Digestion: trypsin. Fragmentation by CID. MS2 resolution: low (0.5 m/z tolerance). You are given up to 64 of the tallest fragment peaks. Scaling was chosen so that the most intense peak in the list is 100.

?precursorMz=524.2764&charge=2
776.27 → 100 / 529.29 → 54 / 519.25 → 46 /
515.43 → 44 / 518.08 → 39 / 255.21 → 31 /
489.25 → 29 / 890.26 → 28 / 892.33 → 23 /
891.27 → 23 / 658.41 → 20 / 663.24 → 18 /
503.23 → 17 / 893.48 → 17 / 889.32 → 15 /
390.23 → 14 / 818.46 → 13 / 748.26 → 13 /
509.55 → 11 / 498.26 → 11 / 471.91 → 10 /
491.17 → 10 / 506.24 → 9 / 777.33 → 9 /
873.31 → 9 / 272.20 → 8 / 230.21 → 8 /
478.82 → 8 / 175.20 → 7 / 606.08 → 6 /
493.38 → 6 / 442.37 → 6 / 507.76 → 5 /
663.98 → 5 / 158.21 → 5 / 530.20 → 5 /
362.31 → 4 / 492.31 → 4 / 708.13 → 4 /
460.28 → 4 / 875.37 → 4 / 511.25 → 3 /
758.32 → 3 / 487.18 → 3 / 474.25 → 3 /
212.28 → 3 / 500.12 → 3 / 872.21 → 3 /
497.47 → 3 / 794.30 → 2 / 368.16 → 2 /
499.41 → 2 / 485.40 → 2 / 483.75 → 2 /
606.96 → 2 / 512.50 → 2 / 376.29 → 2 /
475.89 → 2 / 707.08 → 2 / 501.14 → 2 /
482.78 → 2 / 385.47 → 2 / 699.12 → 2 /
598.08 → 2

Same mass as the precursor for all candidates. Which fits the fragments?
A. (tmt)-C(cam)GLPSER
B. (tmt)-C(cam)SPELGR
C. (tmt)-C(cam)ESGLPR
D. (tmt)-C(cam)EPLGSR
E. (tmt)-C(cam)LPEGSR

C: (tmt)-C(cam)ESGLPR.

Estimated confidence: 99%
Peak annotations: 175.20 -> y1 +R; 272.20 -> y2 +P; 442.37 -> y4 +GL; 529.29 -> y5 +S; 658.41 -> y6 +E; 390.23 -> b1 +(tmt)-C(cam); 519.25 -> b2 +E; 663.24 -> b4 +SG; 776.27 -> b5 +L; 873.31 -> b6 +P; 368.16 -> y3-NH3; 511.25 -> y5-H2O; 758.32 -> b5-H2O; 362.31 -> a1; 491.17 -> a2; 515.43 -> precursor-H2O++; 530.20 -> y5 iso1; 777.33 -> b5 iso1